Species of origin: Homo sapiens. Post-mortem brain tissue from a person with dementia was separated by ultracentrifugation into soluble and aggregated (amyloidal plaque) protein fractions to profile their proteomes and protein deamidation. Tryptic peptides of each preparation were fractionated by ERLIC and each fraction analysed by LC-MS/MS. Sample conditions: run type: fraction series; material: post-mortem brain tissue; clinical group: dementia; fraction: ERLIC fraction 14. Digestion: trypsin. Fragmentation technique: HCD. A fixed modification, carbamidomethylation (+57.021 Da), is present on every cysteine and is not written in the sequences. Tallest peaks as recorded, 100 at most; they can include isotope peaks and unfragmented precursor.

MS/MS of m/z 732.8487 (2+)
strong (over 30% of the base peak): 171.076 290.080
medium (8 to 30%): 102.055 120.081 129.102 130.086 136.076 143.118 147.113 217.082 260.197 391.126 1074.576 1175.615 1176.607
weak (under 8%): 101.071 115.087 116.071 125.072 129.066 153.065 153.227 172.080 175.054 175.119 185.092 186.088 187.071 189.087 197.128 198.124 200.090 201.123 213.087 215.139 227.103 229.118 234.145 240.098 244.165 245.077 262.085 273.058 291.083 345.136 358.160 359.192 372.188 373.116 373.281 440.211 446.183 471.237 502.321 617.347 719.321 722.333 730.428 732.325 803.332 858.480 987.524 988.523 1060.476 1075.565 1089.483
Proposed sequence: (carb)-DMTSEQLDEILK
Confidence: 99%
Mods: carbamylation on the N-terminus
Formula: C60H101N15O25S
Intensity explained: 41%
Cleavages seen: 10 of 11
Source protein: Sodium/potassium-transporting ATPase subunit alpha-2 (ATP1A2, P50993)
Species: Homo sapiens
Identified fragments: 101.07: Imm-Q, 102.06: Imm-E, 129.10: y1-18, 130.09: y1-17, 147.11: y1, 260.20: y2, 262.09: a2, 290.08: b2, 291.08: b2+i, 358.16: internal LDE, 373.12: b3-18, 373.28: y3, 391.13: b3, 446.18: internal TSEQ, 502.32: y4, 617.35: y5, 730.43: y6, 858.48: y7, 987.52: y8, 988.52: y8+i, 1074.58: y9, 1175.62: y10